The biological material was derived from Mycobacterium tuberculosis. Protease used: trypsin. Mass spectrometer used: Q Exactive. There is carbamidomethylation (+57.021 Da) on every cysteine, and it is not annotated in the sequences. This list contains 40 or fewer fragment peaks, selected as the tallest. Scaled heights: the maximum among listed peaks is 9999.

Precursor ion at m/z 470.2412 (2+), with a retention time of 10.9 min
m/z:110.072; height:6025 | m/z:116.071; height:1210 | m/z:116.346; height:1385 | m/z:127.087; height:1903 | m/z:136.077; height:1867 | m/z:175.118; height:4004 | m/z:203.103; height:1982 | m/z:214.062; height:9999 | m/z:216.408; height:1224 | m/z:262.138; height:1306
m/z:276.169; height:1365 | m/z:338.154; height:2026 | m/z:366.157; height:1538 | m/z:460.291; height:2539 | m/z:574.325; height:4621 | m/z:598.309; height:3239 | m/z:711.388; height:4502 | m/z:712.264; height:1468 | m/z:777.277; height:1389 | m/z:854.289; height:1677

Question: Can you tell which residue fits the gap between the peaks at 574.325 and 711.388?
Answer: Here the gap is 137.063, a match for histidine (H) with its residue mass of 137.059.

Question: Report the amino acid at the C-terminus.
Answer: Arginine [R].

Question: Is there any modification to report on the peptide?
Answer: No, none to report.

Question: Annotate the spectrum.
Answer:
m/z 110.072: immonium H
m/z 574.325: y5
m/z 711.388: y6
m/z 175.118: y1
m/z 460.291: y4
m/z 366.157: b4
m/z 276.169: y2

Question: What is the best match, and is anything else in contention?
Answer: GGNHNALTR, probability 0.99

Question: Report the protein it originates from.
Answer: Nitrate reductase alpha subunit (narG, P9WJQ3), residues 1180 to 1188.